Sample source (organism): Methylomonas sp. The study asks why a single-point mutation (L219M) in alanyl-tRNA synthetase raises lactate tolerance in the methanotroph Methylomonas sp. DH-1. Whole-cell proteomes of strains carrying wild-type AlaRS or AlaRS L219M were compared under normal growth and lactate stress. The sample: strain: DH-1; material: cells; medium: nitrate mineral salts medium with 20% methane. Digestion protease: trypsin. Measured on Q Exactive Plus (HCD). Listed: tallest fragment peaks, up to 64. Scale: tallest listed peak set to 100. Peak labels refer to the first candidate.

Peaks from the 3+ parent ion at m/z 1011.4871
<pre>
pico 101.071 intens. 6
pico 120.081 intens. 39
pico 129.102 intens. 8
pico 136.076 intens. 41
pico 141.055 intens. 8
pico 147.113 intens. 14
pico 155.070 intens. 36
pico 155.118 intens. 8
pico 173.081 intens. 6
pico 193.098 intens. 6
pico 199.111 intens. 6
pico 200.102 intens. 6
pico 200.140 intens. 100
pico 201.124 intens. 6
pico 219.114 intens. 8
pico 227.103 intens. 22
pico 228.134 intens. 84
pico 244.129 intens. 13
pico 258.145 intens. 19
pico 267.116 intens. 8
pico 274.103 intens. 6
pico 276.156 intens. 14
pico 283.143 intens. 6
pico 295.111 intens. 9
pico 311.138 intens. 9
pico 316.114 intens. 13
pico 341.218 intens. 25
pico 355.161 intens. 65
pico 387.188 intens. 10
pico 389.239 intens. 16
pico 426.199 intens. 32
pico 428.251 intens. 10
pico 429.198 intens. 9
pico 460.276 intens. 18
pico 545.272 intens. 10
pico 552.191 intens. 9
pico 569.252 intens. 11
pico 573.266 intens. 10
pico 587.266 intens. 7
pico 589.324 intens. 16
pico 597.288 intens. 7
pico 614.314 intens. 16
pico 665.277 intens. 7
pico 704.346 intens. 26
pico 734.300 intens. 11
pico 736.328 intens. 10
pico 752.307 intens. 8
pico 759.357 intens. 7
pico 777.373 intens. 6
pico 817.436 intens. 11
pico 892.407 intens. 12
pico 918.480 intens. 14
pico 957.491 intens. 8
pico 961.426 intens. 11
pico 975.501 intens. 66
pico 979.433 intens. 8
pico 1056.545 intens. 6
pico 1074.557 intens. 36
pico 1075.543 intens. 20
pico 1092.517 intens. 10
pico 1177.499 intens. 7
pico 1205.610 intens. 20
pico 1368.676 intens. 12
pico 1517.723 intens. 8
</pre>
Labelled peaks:
ion	m/z
Q immonium	101.071
F immonium	120.081
y1-H2O	129.102
Y immonium	136.076
y1	147.113
internal QA	200.102
a2	200.140
internal IS	201.124
internal AF	219.114
internal PE	227.103
b2	228.134
y2-H2O	258.145
internal YM-CO	267.116
internal SGE	274.103
y2	276.156
internal FY-CO	283.143
internal YM	295.111
internal FY	311.138
internal DEA	316.114
b3	341.218
internal PEQ	355.161
internal ISGE	387.188
y3	389.239
internal PEQA	426.199
b4	428.251
internal IDEA	429.198
y4	460.276
internal PEQAF	573.266
y5	589.324
b6	614.314
y6	704.346
internal PEQAFY	736.328
b7	777.373
y7	817.436
b8	892.407
y8	918.480
y9-H2O	957.491
b9-H2O	961.426
y9	975.501
b9	979.433
b10	1092.517
y11	1205.610
y12	1368.676
b14	1517.723
Leading candidate: [+57.0215]-GIISGEYDSLPEQAFYMVGTIDEAIEK
Confidence: moderate
Observed mass: 3031.439 Da